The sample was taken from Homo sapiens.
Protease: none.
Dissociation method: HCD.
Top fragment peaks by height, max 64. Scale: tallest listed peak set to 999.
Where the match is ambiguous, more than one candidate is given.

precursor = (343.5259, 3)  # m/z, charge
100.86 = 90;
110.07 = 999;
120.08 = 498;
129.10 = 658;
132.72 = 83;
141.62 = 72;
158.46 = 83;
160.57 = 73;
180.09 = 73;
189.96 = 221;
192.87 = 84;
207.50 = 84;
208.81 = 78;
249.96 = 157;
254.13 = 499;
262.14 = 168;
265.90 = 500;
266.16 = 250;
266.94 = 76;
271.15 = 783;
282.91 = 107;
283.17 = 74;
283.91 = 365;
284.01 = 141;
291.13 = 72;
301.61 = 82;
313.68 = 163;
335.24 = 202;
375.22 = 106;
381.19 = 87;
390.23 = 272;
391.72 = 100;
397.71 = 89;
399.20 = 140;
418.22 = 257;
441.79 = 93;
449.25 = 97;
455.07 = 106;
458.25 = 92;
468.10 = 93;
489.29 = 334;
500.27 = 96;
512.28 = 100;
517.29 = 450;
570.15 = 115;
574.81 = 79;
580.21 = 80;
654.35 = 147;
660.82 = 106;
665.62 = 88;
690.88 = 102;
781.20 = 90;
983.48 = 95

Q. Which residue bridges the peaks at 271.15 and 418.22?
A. The gap comes to 147.07. The residue that fits is phenylalanine (F), residue mass 147.07.

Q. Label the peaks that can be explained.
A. 375.22 (y3 +KDL), 512.28 (y4 +H), 271.15 (b2 +NR), 418.22 (b3 +F), 517.29 (b4 +V), 654.35 (b5 +H), 391.72 (b6(2+) +K), 449.25 (y7-NH3(2+)), 254.13 (b2-NH3), 500.27 (b4-NH3), 390.23 (a3), 489.29 (a4), 266.16 (int HK), 381.19 (int HKD), 110.07 (H immonium), 120.08 (F immonium)

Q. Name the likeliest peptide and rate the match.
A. NRFVHKDL (confidence 99%)

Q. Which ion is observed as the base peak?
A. The annotation at m/z 110.07 is H immonium, which stands for the immonium ion of histidine.